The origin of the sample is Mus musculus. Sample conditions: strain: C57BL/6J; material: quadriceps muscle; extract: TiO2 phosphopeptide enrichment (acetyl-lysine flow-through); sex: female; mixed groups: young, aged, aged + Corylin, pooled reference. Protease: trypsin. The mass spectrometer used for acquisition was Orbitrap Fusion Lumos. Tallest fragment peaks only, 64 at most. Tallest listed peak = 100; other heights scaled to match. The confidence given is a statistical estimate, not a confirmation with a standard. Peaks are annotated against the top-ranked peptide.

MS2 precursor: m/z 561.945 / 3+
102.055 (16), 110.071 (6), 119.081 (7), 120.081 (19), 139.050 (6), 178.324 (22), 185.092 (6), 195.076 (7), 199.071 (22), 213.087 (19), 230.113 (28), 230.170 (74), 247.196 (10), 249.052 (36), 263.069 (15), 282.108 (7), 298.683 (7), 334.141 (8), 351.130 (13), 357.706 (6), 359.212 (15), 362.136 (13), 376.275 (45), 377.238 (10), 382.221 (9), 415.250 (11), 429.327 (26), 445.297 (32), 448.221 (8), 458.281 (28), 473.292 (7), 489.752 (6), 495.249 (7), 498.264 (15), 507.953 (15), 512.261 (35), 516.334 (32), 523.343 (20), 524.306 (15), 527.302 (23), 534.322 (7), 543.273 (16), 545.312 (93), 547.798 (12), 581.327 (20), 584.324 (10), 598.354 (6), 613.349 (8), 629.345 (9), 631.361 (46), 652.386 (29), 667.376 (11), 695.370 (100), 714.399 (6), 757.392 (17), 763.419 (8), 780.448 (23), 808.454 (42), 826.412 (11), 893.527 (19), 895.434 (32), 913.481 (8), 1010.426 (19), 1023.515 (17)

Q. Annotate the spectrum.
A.
- b4, 695.370
- intact tag, 230.170
- y4-H3PO4, 631.361
- y1, 376.275
- b5, 808.454
- y3-H3PO4, 516.334
- y2-H3PO4, 445.297
- b3, 581.327
- imm F, 120.081
- y2, 543.273
- b2, 524.306
- a4, 667.376
- b1, 377.238

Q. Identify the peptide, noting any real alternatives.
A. (+229.16)-FFGNLM(+15.99)DAS(+79.97)K(+229.16)
Confidence: 99%